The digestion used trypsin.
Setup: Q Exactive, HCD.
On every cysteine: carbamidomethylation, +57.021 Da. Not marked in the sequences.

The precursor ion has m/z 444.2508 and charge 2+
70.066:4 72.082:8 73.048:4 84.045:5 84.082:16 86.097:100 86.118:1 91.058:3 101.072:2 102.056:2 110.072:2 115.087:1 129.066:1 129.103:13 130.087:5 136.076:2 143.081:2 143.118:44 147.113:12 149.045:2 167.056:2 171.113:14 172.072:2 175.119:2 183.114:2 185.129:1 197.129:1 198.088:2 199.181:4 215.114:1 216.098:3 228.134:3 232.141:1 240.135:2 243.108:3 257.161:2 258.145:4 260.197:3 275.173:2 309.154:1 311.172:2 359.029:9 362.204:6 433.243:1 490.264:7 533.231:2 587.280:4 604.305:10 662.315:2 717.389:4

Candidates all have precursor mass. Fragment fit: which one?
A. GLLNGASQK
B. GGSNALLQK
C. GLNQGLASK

A, GLLNGASQK.

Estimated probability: 0.99
Annotated peaks: 84.045 imm. Q-NH3, 84.082 imm. K-NH3, 86.097 imm. L/I, 101.072 imm. Q, 129.066 int. GA, 129.103 y1-H2O, 130.087 y1-NH3, 143.118 a2, 147.113 y1, 171.113 b2, 172.072 int. NG, 198.088 int. SQ-H2O, 216.098 int. SQ, 228.134 int. LN, 243.108 int. NGA, 257.161 y2-H2O, 258.145 y2-NH3, 275.173 y2, 362.204 y3, 433.243 y4, 490.264 y5, 587.280 y6-NH3, 604.305 y6, 717.389 y7